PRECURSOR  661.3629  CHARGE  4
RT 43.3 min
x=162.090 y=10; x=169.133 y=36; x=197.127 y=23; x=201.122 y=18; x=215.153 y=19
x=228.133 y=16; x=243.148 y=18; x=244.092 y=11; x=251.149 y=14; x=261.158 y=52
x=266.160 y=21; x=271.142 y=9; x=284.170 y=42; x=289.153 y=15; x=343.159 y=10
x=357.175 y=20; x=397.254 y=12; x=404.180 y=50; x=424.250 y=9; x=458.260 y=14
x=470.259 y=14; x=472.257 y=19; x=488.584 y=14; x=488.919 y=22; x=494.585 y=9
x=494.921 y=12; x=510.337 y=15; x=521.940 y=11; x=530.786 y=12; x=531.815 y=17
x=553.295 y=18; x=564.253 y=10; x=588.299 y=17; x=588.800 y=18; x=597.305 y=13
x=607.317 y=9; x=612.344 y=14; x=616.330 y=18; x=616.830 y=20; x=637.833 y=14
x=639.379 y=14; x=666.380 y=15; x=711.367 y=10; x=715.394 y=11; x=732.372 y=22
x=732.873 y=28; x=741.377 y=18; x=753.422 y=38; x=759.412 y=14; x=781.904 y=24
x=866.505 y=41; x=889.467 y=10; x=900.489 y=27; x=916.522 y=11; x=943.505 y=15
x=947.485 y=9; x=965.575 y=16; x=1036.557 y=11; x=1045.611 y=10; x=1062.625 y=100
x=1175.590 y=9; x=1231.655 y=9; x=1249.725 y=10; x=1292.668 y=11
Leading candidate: [Acetyl]-VFDINIRPPHYSVPVINELLHK
Assignment confidence: 0.90
Runners-up: -
PTMs: acetylation on the N-terminus
Elemental formula: C124H192N32O32
Precursor error: -5.9 ppm
Matched intensity: 68%
Backbone bonds with an ion: 13 of 21
Neutral mass: 2641.422 Da
Fragment ions:
x=162.090 y=10 none; x=169.133 y=36 int VP-CO; x=197.127 y=23 int VP; x=201.122 y=18 none; x=215.153 y=19 none
x=228.133 y=16 int IN; x=243.148 y=18 none; x=244.092 y=11 int NE; x=251.149 y=14 int LH; x=261.158 y=52 a2
x=266.160 y=21 y2-H2O; x=271.142 y=9 b2-H2O; x=284.170 y=42 y2; x=289.153 y=15 b2; x=343.159 y=10 int DIN
x=357.175 y=20 int INE; x=397.254 y=12 y3; x=404.180 y=50 b3; x=424.250 y=9 int PVIN; x=458.260 y=14 none
x=470.259 y=14 int INEL; x=472.257 y=19 none; x=488.584 y=14 none; x=488.919 y=22 none; x=494.585 y=9 b12(3+)
x=494.921 y=12 b12(3+) M+1; x=510.337 y=15 y4; x=521.940 y=11 none; x=530.786 y=12 none; x=531.815 y=17 y9(2+)
x=553.295 y=18 int PVINE; x=564.253 y=10 none; x=588.299 y=17 none; x=588.800 y=18 none; x=597.305 y=13 none
x=607.317 y=9 none; x=612.344 y=14 none; x=616.330 y=18 b10(2+); x=616.830 y=20 b10(2+) M+1; x=637.833 y=14 none
x=639.379 y=14 y5; x=666.380 y=15 int PVINEL; x=711.367 y=10 none; x=715.394 y=11 none; x=732.372 y=22 b12-H2O(2+)
x=732.873 y=28 b12-H2O(2+) M+1; x=741.377 y=18 b12(2+); x=753.422 y=38 y6; x=759.412 y=14 none; x=781.904 y=24 b13-H2O(2+)
x=866.505 y=41 y7; x=889.467 y=10 none; x=900.489 y=27 b7; x=916.522 y=11 none; x=943.505 y=15 none
x=947.485 y=9 none; x=965.575 y=16 y8; x=1036.557 y=11 none; x=1045.611 y=10 none; x=1062.625 y=100 y9
x=1175.590 y=9 none; x=1231.655 y=9 b10; x=1249.725 y=10 none; x=1292.668 y=11 none

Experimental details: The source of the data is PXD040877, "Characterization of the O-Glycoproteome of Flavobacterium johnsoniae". The sample under study is from Flavobacterium johnsoniae UW101. Conditions of this sample: strain: UW101; material: soluble fraction; extract: SDS-PAGE gel bands, trypsin digest. Cleaved with trypsin. The measurements were made on Orbitrap Fusion Lumos.